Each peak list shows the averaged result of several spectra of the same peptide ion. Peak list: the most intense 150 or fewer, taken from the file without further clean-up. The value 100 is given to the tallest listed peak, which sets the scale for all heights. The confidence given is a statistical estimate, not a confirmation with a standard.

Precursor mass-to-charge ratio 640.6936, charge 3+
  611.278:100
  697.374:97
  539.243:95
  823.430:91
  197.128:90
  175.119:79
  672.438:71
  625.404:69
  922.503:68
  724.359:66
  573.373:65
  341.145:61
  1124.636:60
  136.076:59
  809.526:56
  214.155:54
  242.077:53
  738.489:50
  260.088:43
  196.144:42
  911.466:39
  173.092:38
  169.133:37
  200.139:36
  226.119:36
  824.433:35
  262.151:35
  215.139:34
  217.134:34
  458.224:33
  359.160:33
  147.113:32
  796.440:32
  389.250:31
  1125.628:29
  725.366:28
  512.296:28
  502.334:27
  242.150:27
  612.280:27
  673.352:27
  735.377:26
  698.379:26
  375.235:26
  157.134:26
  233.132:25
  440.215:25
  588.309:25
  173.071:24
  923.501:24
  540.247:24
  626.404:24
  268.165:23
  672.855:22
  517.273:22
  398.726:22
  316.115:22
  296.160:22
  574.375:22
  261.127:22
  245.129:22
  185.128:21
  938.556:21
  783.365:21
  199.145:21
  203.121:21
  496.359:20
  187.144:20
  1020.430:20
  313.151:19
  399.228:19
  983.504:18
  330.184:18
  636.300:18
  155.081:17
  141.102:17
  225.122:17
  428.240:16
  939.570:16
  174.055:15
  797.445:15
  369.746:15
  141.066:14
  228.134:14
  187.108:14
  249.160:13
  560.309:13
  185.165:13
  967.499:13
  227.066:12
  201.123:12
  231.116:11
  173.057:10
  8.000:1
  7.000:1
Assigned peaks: 175.119: y(1) +R, 262.151: y(2) +S, 375.235: y(3) +I, 512.296: y(4) +H, 697.374: y(6) +GQ, 796.440: y(7) +V, 398.726: y(7)²⁺, 911.466: y(8) +D, 496.359: b(4), 625.404: b(5) +E, 738.489: b(6) +L, 369.746: b(6)²⁺, 809.526: b(7) +A, 938.556: b(8) +E, 1124.636: b(10) +AD, 245.129: y(2)-NH3, 316.115: int. EAD, 399.228: y(7)²⁺ 13C, 626.404: b(5) 13C, 698.379: y(6) 13C, 797.445: y(7) 13C, 939.570: b(8) 13C, 1125.628: b(10) 13C
Possible peptides: {"RIIIELAEADVGQHISR": "almost certain"}
Molecular formula: C83H142N26O26 | Intensity explained: 27% | Cleavages seen: 12 of 16 | From protein: RNase E specificity factor CsrD (csrD, P13518) | Location: 512-528 | Taxon: Escherichia coli | Order not fixed by the main ion series: R1-I4, G12-Q13

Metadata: The material is from Escherichia coli. Fragmentation was done with HCD.